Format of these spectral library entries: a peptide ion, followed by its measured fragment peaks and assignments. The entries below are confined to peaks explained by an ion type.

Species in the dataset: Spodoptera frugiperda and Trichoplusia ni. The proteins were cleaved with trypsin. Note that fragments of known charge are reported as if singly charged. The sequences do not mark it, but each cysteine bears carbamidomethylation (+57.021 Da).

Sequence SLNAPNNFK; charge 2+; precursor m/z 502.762
<pre>
(129.102,2) (y1-H2O)
(130.086,1) (y1-NH3)
(147.113,3) (y1)
(158.093,8) (int NA-CO)
(173.129,100) (a2)
(186.088,6) (int NA)
(201.124,23) (b2)
(212.103,3) (int PN)
(228.134,3) (int LN)
(229.093,1) (int NN)
(283.142,1) (int NAP)
(287.172,1) (a3)
(294.181,4) (y2)
(297.158,1) (b3-H2O)
(315.166,15) (b3)
(326.146,10) (int PNN)
(358.209,1) (a4)
(386.205,3) (b4)
(391.197,2) (y3-NH3)
(397.181,2) (int NAPN)
(408.224,8) (y3)
(473.215,7) (int PNNF)
(505.240,3) (y4-NH3)
(522.268,7) (y4)
(602.294,13) (y5-NH3)
(619.320,96) (y5)
(673.336,3) (y6-NH3)
(690.357,28) (y6)
(787.374,24) (y7-NH3)
(804.401,68) (y7)
(900.463,2) (y8-NH3)
</pre>
Certainty: 99%

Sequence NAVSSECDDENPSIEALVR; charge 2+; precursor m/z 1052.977
<pre>
(186.088,30) (b2)
(285.156,23) (b3)
(458.308,18) (y4)
(587.351,22) (y5)
(884.525,100) (y8)
(998.563,23) (y9)
(1357.633,25) (y12)
(1517.671,24) (y13)
(1733.782,30) (y15)
(1820.788,65) (y16)
</pre>
Certainty: 99%